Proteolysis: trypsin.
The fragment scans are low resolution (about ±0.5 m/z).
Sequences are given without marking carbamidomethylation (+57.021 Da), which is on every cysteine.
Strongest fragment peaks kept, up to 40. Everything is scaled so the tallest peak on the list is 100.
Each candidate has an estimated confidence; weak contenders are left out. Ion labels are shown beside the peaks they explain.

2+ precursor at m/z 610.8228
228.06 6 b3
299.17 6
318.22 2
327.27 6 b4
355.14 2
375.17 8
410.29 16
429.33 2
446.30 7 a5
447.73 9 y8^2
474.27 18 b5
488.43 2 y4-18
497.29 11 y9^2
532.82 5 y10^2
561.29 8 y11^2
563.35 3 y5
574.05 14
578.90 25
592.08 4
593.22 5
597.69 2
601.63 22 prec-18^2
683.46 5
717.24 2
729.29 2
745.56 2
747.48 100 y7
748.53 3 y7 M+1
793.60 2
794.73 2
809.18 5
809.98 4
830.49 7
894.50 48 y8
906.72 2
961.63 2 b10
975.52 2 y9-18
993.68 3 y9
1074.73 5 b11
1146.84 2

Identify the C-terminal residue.
Lysine (K).

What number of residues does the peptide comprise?
12 residues in total.

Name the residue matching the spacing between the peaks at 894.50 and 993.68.
Difference 99.18, in line with valine (V) (residue mass 99.07).

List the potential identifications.
VGAVM[+15.9949]PSGM[+15.9949]VIK (prob. 99%)

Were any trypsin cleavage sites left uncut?
No missed cleavages.

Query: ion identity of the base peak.
mz=747.48; ion=y7; description=the last 7 residues (PSGMVIK), charge 1+

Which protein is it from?
Uncharacterized protein (NWMN_1635, A0A0H3KDC8), residues 142 to 153.

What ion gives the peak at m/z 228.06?
Identity of m/z 228.06: b3 - the first 3 residues (VGA), charge 1+.